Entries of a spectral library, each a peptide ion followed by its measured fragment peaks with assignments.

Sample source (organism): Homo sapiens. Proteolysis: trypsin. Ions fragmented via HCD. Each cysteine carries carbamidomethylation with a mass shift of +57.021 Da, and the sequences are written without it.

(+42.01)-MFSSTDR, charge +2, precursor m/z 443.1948
[
120.082,100 [F immonium]
129.103,5
136.077,4
146.064,15 [a1]
147.114,4
158.094,5 [y1-NH3]
159.092,4
162.092,2
171.150,15
174.059,7 [b1]
175.120,21 [y1]
199.145,2
207.114,14 [internal FS-CO]
216.124,4
235.109,6 [internal FS]
239.096,3
273.119,4 [y2-NH3]
290.146,2 [y2]
321.125,3 [b2]
329.196,7
335.231,5
374.170,4 [y3-NH3]
391.194,7 [y3]
453.980,3
456.319,4
458.237,2
460.215,2 [y4-H2O]
478.228,36 [y4]
529.239,7
547.249,5 [y5-H2O]
565.260,65 [y5]
571.321,6
575.246,5
586.381,2
590.314,4
686.349,28
694.318,5 [y6-H2O]
712.328,34 [y6]
785.415,7
796.434,2
]
Match confidence: firm

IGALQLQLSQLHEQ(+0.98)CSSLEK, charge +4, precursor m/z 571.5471
[
110.072,9 [H immonium]
129.103,17 [y1-H2O]
130.087,8 [y1-NH3]
147.113,16 [y1]
171.113,23 [b2]
197.128,9
214.155,7 [a3]
216.099,13 [internal SQ]
242.150,100 [b3]
258.147,14 [y2-H2O]
276.155,13 [y2]
310.212,7
327.239,24 [a4]
353.183,25
355.234,24 [b4]
370.208,19 [internal QLQ]
389.241,7 [y3]
466.267,24 [b5-NH3]
483.294,55 [b5]
497.280,12
557.603,7
559.745,25 [y9(2+)]
568.317,9
596.381,19 [b6]
613.408,7
616.287,23 [y10(2+)]
671.796,8 [y11-NH3(2+)]
723.832,97 [y12(2+)]
724.439,9 [b7]
771.369,15 [y13-H2O(2+)]
780.375,75 [y13(2+)]
835.892,55 [y14-NH3(2+)]
844.908,15
852.376,17 [y7]
900.945,7 [y15(2+)]
981.418,36 [y8]
1118.481,31 [y9]
1120.485,14
1153.499,7
1428.619,7
]
Match confidence: firm

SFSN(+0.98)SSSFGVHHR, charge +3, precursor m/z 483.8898
[
102.055,8
110.072,16 [H immonium]
120.081,88 [F immonium]
129.102,13
130.087,9
136.076,8
144.081,9
147.114,12
162.092,10
175.119,23 [y1]
203.067,9 [internal SN(+0.98)]
207.113,100 [a2]
233.129,9
235.108,29 [b2]
247.108,11
252.637,7
288.157,14
312.179,11 [y2]
345.214,21
385.193,7
395.709,9
426.739,8
449.239,16 [y3]
487.263,15
507.249,13 [y9(2+)]
530.295,14 [y4-H2O]
535.328,8
564.768,9 [y10(2+)]
599.266,6
605.325,15 [y5]
608.279,13 [y11(2+)]
633.312,14
661.306,24
691.400,9
693.362,16
715.415,7
752.396,12 [y6]
754.421,8
790.409,17
926.457,10 [y8]
]
Match confidence: firm